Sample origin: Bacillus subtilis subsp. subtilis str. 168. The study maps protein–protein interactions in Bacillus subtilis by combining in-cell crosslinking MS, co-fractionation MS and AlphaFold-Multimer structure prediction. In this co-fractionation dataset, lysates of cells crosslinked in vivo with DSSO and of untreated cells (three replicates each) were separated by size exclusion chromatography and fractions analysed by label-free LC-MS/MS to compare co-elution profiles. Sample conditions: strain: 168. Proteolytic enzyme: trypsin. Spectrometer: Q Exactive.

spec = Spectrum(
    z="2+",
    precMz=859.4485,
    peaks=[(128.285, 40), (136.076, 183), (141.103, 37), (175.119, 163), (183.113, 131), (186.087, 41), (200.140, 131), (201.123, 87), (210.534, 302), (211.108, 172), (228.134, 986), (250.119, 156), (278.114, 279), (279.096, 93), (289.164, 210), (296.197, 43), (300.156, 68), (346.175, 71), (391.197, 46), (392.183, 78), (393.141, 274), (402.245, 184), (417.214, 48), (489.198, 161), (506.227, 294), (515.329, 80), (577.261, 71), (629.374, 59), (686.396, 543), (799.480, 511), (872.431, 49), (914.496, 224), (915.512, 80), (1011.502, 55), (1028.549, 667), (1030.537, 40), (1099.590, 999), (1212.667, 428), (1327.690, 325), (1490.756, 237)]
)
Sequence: INYDLANDLGNLLNR
Match confidence: near certain
Modified residues: none
Error: +1.7 ppm
Intensity explained: 88%
Cleavages seen: 13 of 14
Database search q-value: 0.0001
Observed mass: 1716.882 Da
Fragment annotation: immonium Y at 136.076, y1 at 175.119, int AN at 186.087, a2 at 200.140, b2-NH3 at 211.108, b2 at 228.134, int NY-CO at 250.119, int NY at 278.114, int YD at 279.096, y2 at 289.164, int DLA at 300.156, b3 at 391.197, int YDL at 392.183, int NYD at 393.141, y3 at 402.245, b4-NH3 at 489.198, b4 at 506.227, y4 at 515.329, y5 at 629.374, y6 at 686.396, y7 at 799.480, y8 at 914.496, y9 at 1028.549, y10 at 1099.590, y11 at 1212.667, y12 at 1327.690, y13 at 1490.756